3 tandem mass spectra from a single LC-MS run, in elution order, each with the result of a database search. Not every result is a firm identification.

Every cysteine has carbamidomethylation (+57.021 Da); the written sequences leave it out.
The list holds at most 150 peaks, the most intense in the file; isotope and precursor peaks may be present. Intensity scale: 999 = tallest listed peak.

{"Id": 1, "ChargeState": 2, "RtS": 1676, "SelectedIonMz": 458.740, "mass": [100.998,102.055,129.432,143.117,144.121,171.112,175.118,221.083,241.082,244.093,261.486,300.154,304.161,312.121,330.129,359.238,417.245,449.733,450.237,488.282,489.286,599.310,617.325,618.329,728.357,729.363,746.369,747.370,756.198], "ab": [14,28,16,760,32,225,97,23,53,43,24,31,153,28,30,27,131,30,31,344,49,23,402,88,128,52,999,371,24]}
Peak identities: y1 (175.118), y2 (304.161), y4 (488.282), y5 (617.325), y6 (746.369), b2 (171.112), b3 (300.154), y5-H2O (599.310), y6-H2O (728.357), a2 (143.117), precursor-H2O 2+ (449.733), imm. E (102.055), a2 isotope (144.121), precursor-H2O 2+ isotope (450.237), y4 isotope (489.286), y5 isotope (618.329), y6-H2O isotope (729.363), y6 isotope (747.370)
Candidate: GLEELAER
ID confidence: confident
Close rivals: nothing close

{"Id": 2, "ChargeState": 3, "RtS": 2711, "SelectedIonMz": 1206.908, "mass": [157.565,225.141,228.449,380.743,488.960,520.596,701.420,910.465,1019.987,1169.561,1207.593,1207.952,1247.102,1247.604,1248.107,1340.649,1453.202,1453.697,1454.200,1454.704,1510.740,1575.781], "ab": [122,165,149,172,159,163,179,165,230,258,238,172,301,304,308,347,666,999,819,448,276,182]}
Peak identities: y5 (701.420), y18 2+ (1019.987), y20 2+ (1169.561), y23 2+ (1340.649), y25 2+ (1453.202), y25 2+ isotope (1453.697), y25 2+ 2nd isotope (1454.200), y25 2+ 3rd isotope (1454.704)
Candidate: ISAEAQNPQWGVLWTDGSDAYAALDQ(deam)Q(deam)HYLLR
ID confidence: possible
Close rivals: nothing close

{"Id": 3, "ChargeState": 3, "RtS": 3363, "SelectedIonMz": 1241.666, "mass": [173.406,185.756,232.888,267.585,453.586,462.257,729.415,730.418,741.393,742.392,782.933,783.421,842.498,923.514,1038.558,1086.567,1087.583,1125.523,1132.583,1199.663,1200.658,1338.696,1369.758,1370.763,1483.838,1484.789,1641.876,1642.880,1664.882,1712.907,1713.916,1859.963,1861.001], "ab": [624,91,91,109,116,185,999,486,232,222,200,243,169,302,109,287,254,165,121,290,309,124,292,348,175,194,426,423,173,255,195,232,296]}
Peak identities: y4 (462.257), y7 (729.415), y8 (842.498), y10 (1086.567), y11 (1199.663), y13 (1369.758), y16 (1641.876), y17 (1712.907), y18 (1859.963), b7 (741.393), b10 (1038.558), b18-H2O 2+ (923.514), y7 isotope (730.418), b7 isotope (742.392), y11 isotope (1200.658), y13 isotope (1370.763), y16 isotope (1642.880), y17 isotope (1713.916)
Candidate: LKQDQGAPLSVAEQVVSIFAGTNGLLDELPVADVTK
ID confidence: probable
Close rivals: nothing close

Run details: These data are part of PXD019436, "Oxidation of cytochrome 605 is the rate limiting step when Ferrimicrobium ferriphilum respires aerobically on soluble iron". The sample was obtained from Ferrimicrobium acidiphilum DSM 19497. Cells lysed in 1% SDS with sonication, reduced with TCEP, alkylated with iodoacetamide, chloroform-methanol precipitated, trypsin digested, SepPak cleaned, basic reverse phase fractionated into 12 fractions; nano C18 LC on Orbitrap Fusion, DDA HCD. The digest was prepared with trypsin. Measured on Orbitrap Fusion (HCD).